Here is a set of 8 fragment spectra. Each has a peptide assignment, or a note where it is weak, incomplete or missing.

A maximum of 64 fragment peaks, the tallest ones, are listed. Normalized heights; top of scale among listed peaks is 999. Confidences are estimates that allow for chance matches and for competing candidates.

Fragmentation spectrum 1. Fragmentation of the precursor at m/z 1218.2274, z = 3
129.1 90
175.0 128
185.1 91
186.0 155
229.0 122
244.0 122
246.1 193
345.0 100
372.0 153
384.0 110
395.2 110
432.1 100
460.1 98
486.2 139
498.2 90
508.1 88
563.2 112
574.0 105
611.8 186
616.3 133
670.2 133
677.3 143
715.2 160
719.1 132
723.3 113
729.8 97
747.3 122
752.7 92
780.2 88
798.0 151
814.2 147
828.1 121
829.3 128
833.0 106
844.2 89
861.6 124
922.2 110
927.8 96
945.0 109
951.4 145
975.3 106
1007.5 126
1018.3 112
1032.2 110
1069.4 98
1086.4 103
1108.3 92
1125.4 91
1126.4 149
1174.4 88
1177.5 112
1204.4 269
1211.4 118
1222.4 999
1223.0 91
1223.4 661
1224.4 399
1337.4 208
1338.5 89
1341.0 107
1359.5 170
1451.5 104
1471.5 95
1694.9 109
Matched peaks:
175.0: y1
246.1: y2
677.3: y6
1125.4: y10
1222.4: y11
611.8: y11²⁺
1337.4: y12
244.0: b2
747.3: b7
229.0: y2-NH3
1108.3: y10-NH3
1204.4: y11-H2O
844.2: b8-NH3
563.2: b5 or y10²⁺
1338.5: y12+i
Top candidate: DQGFN[Deamidated]LANSEAGSTIANADLVLIDPGNNYSNDDAR
Confidence in the match: 75%
Other possibilities: DQ[Deamidated]GFNLANSEAGSTIANADLVLIDPGNNYSNDDAR - 5%
The doubt is over which residue is modified.
Measured neutral mass: 3651.660 Da

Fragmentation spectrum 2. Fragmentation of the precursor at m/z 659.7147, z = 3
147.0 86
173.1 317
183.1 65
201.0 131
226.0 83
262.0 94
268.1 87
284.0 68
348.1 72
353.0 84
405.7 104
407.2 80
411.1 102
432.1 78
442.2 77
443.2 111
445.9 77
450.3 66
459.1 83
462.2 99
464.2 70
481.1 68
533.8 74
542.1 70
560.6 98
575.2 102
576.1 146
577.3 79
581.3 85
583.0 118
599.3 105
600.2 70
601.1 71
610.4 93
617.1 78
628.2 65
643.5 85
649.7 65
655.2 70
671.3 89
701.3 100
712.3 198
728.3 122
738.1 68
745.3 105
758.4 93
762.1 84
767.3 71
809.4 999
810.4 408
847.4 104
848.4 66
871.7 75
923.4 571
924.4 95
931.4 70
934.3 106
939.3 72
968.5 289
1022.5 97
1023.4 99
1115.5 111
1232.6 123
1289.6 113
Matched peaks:
147.0: y1
443.2: y4
599.3: y5
712.3: y6
809.4: y7
923.4: y8
1022.5: y9
1232.6: y11
1289.6: y12
758.4: y14²⁺
201.0: b2
348.1: b3
462.2: b4
575.2: b5
745.3: b7
183.1: b2-H2O
671.3: b6-NH3
728.3: b7-NH3
173.1: a2
810.4: y7+i
924.4: y8+i
Top candidate: TVFNLLGPLVNPLRPQAQ
Confidence in the match: 99%
Other possibilities: none
Measured neutral mass: 1976.122 Da

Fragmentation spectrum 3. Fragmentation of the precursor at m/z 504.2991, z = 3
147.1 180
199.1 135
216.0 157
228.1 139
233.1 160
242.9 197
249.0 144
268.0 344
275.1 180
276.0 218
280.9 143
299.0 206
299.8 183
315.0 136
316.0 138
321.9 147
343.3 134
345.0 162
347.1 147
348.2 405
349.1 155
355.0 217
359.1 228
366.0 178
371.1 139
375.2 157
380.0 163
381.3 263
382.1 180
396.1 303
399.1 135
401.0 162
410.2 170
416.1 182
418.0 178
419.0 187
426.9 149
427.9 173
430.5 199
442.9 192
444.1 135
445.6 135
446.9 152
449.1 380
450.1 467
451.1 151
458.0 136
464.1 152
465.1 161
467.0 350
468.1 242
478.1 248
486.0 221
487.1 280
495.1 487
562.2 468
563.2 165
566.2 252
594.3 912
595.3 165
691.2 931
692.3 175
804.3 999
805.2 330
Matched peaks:
147.1: y1
348.2: y4
449.1: y5
562.2: y6
691.2: y7
804.3: y8
268.0: b3
381.3: b4
495.1: b5
594.3: b6
478.1: b5-NH3
566.2: y11²⁺ or a6
563.2: y6+i
595.3: b6+i
692.3: y7+i
805.2: y8+i
Top candidate: PGLINVLIEITGGSK
Confidence in the match: 99%
Other possibilities: none
Measured neutral mass: 1509.875 Da

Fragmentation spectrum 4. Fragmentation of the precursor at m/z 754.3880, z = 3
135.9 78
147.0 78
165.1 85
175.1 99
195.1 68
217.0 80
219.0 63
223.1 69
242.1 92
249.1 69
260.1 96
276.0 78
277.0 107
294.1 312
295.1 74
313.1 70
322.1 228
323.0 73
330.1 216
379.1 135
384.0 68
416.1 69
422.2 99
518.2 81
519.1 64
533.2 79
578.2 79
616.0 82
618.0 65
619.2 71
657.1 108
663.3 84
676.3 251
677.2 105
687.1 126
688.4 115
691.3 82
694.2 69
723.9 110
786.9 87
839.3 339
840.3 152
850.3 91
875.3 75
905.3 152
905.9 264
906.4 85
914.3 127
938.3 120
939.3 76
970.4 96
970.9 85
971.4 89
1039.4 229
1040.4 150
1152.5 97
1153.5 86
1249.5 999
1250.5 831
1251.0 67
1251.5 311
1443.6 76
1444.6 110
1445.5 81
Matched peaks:
175.1: y1
276.0: y2
518.2: y5
260.1: y5²⁺
619.2: y6
676.3: y7
839.3: y8
938.3: y9
1039.4: y10
1152.5: y11
1249.5: y12
1443.6: y14
850.3: y17²⁺
914.3: y18²⁺
970.4: y19²⁺
322.1: b2
875.3: b8
294.1: a2
135.9: imm(Y)
677.2: y7+i
840.3: y8+i
939.3: y9+i
1040.4: y10+i
1153.5: y11+i
1250.5: y12+i
Top candidate: FC[Propionamide]IQAAIGHPLTVYGTGGQTR
Confidence in the match: 70%
Other possibilities: none
Measured neutral mass: 2260.142 Da

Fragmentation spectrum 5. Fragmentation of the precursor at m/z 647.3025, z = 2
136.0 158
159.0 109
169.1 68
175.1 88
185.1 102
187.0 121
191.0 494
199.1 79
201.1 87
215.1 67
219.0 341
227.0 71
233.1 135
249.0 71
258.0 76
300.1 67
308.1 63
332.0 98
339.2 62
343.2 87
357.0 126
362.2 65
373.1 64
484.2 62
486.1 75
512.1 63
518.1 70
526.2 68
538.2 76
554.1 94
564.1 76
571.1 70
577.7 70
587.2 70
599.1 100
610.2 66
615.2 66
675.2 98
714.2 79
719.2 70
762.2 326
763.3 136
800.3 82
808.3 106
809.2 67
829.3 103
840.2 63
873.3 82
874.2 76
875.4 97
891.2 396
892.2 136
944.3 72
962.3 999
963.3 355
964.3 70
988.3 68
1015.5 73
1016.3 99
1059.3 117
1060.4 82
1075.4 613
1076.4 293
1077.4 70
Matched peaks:
486.1: y5
599.1: y6
762.2: y7
891.2: y8
962.3: y9
1075.4: y10
219.0: b2
332.0: b3
808.3: b7
1016.3: b9
873.3: y8-H2O
944.3: y9-H2O
201.1: b2-H2O
191.0: a2
988.3: a9
136.0: imm(Y)
763.3: y7+i
809.2: b7+i
892.2: y8+i
963.3: y9+i
1076.4: y10+i
Top candidate: AFIAEYIEGATS + a sodium ion in place of a proton (+21.982 Da) (site open)
Confidence in the match: 90%
Other possibilities: none
Measured neutral mass: 1292.590 Da

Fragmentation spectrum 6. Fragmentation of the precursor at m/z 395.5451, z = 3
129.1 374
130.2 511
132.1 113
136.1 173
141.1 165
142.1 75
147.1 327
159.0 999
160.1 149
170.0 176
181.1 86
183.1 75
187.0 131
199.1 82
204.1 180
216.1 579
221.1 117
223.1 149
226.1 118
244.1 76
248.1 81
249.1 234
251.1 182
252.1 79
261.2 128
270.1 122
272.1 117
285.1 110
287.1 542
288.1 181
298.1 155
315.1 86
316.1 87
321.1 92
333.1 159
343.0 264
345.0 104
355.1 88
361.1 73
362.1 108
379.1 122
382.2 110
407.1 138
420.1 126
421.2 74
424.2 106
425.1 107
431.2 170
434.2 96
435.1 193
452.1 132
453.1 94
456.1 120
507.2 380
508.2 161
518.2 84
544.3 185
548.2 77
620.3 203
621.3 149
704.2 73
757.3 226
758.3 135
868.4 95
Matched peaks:
147.1: y1
333.1: y2
420.1: y3
507.2: y4
620.3: y5
757.3: y6
379.1: y6²⁺
129.1: y1-H2O
316.1: y2-NH3
548.2: b4-NH3
272.1: a2
159.0: imm(W)
508.2: y4+i
758.3: y6+i
Top candidate: IWQHLSSWK
Confidence in the match: 90%
Other possibilities: none
Measured neutral mass: 1183.613 Da

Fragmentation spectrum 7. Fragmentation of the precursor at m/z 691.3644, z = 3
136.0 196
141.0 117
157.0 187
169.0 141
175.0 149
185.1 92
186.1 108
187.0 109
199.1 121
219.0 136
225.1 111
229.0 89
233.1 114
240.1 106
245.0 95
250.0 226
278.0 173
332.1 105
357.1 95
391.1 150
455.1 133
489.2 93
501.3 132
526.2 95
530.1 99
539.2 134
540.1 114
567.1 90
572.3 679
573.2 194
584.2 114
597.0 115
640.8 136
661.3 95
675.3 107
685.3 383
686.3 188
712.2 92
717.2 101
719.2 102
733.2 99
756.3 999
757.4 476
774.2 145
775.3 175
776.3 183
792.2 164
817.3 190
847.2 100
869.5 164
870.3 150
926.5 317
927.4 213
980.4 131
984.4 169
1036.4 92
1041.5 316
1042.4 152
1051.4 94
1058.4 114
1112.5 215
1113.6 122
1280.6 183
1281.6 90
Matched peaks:
175.0: y1
501.3: y4
572.3: y5
685.3: y6
756.3: y7
869.5: y8
926.5: y9
1041.5: y10
1112.5: y11
1280.6: y13
640.8: y13²⁺
278.0: b2
391.1: b3
792.2: b7
157.0: y1-H2O
774.2: b7-H2O
250.0: a2
136.0: imm(Y)
573.2: y5+i
686.3: y6+i
757.4: y7+i
927.4: y9+i
1042.4: y10+i
1113.6: y11+i
1281.6: y13+i
Top candidate: NYIDNATPAAN[Deamidated]GIAIANLVR
Confidence in the match: 90%
Other possibilities: none
Measured neutral mass: 2071.071 Da

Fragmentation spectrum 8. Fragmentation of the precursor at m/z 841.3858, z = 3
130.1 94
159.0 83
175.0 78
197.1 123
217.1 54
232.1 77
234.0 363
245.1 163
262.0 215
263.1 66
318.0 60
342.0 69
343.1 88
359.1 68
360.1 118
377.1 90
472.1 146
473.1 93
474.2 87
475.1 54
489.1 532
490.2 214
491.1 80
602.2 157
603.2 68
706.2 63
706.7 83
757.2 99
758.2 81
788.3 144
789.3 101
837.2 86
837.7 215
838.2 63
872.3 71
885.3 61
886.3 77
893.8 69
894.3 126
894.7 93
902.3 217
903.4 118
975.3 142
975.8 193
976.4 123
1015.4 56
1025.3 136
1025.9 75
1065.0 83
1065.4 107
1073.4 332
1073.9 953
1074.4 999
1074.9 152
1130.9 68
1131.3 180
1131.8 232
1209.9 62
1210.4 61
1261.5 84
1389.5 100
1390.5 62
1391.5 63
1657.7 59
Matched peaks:
175.0: y1
232.1: y2
489.1: y4
602.2: y5
788.3: y6
902.3: y7
1015.4: y8
706.7: y12²⁺
837.7: y14²⁺
894.3: y15²⁺
975.8: y16²⁺
1025.3: y17²⁺
1073.9: y18²⁺
1131.3: y19²⁺
262.0: b2
377.1: b3
472.1: y4-NH3
359.1: b3-H2O
360.1: b3-NH3
234.0: a2
245.1: b2-NH3 or y4²⁺
1065.0: y18-NH3²⁺ or y18-H2O²⁺
159.0: imm(W)
490.2: y4+i
603.2: y5+i
903.4: y7+i
Top candidate: NFDPVYLFDEGSTINWIPC[Carbamidomethyl]GR + a sodium ion in place of a proton (+21.982 Da) (site open)
Confidence in the match: 90%
Other possibilities: none
Measured neutral mass: 2521.136 Da

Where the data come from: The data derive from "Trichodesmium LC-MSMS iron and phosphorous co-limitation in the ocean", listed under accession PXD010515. The sample analysed here came from Trichodesmium erythraeum IMS101. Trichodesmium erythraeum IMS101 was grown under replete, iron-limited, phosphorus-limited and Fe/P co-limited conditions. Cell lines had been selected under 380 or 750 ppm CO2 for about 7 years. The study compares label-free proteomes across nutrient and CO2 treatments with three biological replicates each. Experimental condition: strain: IMS101. Protein cleavage by trypsin. Mass spectrometer: Orbitrap Fusion. MS2 resolution: low (0.5 m/z tolerance).